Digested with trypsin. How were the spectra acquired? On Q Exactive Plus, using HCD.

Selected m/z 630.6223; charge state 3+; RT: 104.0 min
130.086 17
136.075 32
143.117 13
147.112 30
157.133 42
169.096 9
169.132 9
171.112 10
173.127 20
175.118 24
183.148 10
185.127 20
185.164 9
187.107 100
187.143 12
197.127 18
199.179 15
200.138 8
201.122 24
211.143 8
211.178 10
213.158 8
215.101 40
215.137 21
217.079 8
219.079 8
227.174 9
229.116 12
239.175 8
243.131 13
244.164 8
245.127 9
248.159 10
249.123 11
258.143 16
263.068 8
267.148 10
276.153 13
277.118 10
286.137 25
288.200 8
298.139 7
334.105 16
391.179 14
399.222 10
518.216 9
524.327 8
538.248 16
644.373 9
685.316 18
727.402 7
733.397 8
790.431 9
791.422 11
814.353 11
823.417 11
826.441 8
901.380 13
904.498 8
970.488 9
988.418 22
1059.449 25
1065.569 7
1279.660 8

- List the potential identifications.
  DVALAM[+15.9949]DVASSEFFDEK 99%

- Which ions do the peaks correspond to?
  a2: 187.11
b2: 215.10
y1: 147.11
y9: 1059.45
b3: 286.14
y8: 988.42
y5: 685.32
y1-NH3: 130.09
AM[+15.9949]D internal: 334.11
y4: 538.25
a3: 258.14
y3: 391.18
y7: 901.38
y2: 276.15
y6: 814.35
b4: 399.22

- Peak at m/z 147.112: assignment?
  m/z 147.112, ion y1, the last residue (K), charge 1+.

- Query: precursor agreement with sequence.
  Against the calculated m/z of 630.6206, the error is +2.6 ppm.